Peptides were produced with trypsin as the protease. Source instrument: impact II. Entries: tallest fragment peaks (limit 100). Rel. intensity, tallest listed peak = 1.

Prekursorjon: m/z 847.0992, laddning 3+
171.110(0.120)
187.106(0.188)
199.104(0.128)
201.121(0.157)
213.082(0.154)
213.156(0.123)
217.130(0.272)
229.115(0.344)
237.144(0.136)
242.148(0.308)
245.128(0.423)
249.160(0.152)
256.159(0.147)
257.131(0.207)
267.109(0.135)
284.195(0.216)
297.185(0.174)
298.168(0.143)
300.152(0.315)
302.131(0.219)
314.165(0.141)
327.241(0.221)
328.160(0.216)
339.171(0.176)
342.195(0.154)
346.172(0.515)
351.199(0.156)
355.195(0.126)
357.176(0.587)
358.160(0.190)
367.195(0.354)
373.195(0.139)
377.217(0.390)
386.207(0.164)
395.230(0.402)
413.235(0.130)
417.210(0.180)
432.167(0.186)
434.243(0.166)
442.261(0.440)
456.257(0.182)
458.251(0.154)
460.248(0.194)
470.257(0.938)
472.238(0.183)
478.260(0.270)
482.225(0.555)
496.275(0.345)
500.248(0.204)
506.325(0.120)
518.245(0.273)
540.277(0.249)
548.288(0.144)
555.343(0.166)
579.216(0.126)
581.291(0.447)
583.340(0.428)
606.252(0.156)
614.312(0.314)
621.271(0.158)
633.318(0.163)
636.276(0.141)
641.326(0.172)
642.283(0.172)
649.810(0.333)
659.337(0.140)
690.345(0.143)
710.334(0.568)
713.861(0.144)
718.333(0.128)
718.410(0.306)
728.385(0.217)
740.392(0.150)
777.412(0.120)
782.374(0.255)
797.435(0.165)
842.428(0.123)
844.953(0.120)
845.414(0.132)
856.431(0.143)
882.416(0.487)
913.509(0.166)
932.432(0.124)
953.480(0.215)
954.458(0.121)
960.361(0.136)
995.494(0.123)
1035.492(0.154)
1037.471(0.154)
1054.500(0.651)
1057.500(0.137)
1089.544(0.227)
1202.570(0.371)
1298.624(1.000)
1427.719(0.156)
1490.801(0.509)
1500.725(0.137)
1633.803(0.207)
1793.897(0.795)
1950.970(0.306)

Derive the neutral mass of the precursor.
2538.276 Da; that is (m/z − 1.00728) times 3.

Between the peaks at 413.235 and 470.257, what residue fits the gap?
With a residue mass of 57.021, glycine (G) matches the gap of 57.022.

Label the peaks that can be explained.
367.195: y3+ +YGK
482.225: y4+ +D
581.291: y5+ +V
710.334: y6+ +E
882.416: y8+ +TA
1054.500: y10+ +TA
1298.624: y12+ +PF
649.810: y12++
1500.725: y14+ +TT
1793.897: y17+ +PPV
229.115: b2+ +ID
413.235: b4+ +IA
470.257: b5+ +G
583.340: b6+ +I
187.106: y2-NH3+
1037.471: y10-NH3+
395.230: b4-H2O+
728.385: b7-H2O+
201.121: a2+
442.261: a5+
555.343: a6+
242.148: internal IAG
300.152: internal DIA
302.131: internal TAE
346.172: internal TPF
357.176: internal DIAG
417.210: internal PFTA
496.275: internal PPVTT

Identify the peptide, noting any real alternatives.
IDIAGIYPPVTTPFTATAEVDYGK
Certainty: almost certain

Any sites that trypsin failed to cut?
Missed sites: 0.